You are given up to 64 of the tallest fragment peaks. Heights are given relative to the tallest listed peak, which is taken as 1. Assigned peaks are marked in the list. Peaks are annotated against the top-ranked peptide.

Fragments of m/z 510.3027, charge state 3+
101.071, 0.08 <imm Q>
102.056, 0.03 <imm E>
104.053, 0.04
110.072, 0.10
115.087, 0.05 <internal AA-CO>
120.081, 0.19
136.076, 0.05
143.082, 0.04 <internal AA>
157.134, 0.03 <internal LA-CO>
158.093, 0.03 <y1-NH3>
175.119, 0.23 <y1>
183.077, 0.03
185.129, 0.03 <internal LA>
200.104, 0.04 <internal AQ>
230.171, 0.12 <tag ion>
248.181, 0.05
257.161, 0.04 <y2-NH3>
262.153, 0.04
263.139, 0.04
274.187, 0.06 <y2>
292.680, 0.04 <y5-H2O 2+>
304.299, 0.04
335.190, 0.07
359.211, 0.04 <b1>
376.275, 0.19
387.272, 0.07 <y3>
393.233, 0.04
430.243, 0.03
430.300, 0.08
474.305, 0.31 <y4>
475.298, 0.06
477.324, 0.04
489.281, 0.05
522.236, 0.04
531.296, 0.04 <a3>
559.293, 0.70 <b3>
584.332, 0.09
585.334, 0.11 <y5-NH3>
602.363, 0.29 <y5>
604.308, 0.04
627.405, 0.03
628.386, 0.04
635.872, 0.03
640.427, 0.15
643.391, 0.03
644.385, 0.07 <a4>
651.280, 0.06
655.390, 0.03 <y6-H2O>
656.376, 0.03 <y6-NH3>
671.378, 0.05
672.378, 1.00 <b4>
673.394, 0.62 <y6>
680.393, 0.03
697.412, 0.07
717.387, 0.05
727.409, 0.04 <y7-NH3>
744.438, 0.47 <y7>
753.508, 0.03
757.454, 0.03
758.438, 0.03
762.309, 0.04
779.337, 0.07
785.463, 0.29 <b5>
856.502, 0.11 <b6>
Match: [+229.1629]-EAELLAAQSLVR
Chance of being right: 99%
Other possibilities: none found
PTMs: a TMT 6/10/11-plex tag on the N-terminus
Molecular formula: C64[13C]4H118N17[15N]O21
Error: +2.6 ppm
Precursor neutral mass: 1527.886 Da

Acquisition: Material from Rattus norvegicus was analysed. Sample conditions: material: adenohypophysis; multiplexed conditions: negative control and GnRH (gonadorelin) treated. The proteins were cleaved with trypsin. The peptide ions were fragmented by HCD; the mass spectrometer was Q Exactive HF.